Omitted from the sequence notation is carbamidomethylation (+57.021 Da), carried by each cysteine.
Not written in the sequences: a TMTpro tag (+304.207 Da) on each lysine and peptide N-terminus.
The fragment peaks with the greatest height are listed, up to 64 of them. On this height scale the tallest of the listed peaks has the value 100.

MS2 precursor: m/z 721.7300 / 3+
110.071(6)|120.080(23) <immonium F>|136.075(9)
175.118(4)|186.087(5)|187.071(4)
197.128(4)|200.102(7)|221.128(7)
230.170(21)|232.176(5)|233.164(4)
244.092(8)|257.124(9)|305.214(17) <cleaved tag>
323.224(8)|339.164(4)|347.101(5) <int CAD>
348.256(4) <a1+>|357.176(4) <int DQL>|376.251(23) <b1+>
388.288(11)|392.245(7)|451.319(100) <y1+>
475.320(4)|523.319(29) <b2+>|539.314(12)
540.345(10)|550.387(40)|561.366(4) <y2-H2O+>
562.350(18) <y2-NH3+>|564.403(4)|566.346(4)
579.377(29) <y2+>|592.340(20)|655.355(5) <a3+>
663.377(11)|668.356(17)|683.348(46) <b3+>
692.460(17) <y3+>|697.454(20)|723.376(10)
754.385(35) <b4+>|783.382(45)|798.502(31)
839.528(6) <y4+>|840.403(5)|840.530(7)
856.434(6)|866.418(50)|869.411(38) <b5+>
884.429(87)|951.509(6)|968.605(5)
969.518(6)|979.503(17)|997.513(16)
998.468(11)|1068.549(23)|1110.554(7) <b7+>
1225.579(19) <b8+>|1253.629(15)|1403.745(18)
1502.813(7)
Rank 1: AFCADQLDVFLQK
ID confidence: confident
Molecular formula: C86[13C]14H157N19[15N]4O27S
Theoretical neutral mass: 2162.1691 Da
Precursor error: -0.4 ppm
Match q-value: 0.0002
Neutral mass: 2162.168 Da
Stretches of unproven order: Q6-L7

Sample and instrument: Organism(s): Mus musculus. Recorded for this sample: material: chondrocytes; extract: total protein (unenriched); fraction: 11. Proteins were digested with trypsin. The experiment used Orbitrap Fusion Lumos as its mass spectrometer.